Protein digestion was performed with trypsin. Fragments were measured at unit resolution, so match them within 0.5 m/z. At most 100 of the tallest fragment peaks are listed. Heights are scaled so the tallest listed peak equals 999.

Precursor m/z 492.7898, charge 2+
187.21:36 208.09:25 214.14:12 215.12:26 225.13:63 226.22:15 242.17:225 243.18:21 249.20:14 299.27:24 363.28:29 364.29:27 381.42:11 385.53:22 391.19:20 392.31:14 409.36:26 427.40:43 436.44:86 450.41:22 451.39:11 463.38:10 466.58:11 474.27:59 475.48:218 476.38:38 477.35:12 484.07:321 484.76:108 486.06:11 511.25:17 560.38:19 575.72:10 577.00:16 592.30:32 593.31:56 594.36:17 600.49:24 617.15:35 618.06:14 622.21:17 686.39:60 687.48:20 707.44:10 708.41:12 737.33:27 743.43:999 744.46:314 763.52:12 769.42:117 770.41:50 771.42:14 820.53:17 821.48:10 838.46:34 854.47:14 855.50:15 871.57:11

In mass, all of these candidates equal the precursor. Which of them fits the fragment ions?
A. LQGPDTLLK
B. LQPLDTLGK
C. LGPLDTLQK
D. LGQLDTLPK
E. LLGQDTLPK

Answer: A (LQGPDTLLK). Matches among the b and y ions: 9 for A, 5 for B, 4 for C, 5 for D and 3 for E.

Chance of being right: 99%
Interpreted peaks:
y(7): 743.43
precursor-H2O++: 484.07
y(7) iso1: 744.46
b(2): 242.17
precursor-NH3++: 484.76
y(8)++: 436.44
b(2)-NH3: 225.13
y(6): 686.39
y(4): 474.27
b(8): 838.46
b(3): 299.27
y(6) iso1: 687.48